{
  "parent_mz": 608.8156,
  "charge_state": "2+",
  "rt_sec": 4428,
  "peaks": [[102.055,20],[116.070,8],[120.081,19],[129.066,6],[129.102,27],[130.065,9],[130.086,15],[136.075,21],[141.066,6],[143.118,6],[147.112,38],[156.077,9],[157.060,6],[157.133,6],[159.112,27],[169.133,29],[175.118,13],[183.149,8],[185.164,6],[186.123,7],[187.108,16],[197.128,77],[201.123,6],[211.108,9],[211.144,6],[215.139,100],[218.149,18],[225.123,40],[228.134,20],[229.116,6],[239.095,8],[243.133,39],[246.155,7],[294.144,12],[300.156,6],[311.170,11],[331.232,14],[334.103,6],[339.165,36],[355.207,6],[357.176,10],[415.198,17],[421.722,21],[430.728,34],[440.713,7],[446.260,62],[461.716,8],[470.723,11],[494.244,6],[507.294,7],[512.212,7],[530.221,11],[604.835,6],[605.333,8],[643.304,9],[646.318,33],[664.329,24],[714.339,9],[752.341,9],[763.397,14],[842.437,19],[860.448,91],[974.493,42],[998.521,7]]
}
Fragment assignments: 147.11 (y1 +K), 218.15 (y2 +A), 331.23 (y3 +L), 446.26 (y4 +D), 664.33 (y5 +W[Dioxidation]), 763.40 (y6 +V), 860.45 (y7 +P), 430.73 (y7++), 974.49 (y8 +N), 243.13 (b2 +EL), 357.18 (b3 +N), 129.10 (y1-H2O), 130.09 (y1-NH3), 201.12 (y2-NH3), 646.32 (y5-H2O), 842.44 (y7-H2O), 421.72 (y7-H2O++), 225.12 (b2-H2O), 339.17 (b3-H2O), 102.06 (a1), 215.14 (a2), 169.13 (int. PV-CO), 197.13 (int. PV), 228.13 (int. LN), 229.12 (int. DL), 300.16 (int. DLA), 311.17 (int. NPV), 334.10 (int. W[Dioxidation]D), 415.20 (int. PVW[Dioxidation]), 530.22 (int. PVW[Dioxidation]D), 643.30 (int. PVW[Dioxidation]DL), 714.34 (int. PVW[Dioxidation]DLA)
ID: ELNPVW[Dioxidation]DLAK
How sure: high, 90%
Error: +2.5 ppm
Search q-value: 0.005
Measured neutral mass: 1215.617 Da
Stretches of unproven order: E1-L2

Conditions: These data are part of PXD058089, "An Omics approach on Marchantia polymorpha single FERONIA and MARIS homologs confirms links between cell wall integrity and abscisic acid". Sample origin: Marchantia polymorpha. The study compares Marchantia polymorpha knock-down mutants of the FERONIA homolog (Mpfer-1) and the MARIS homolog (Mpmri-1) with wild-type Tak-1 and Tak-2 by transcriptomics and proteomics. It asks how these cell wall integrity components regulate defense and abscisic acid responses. Experimental condition: run type: fraction series; material: thallus with rhizoids; pooled conditions: Tak-1, Tak-2, Mpfer-1, Mpmri-1; extract: strong cation exchange fractionation; fraction: SCX fraction 5. Enzyme: trypsin. Instrument used: Q Exactive Plus. Fragmentation used: HCD.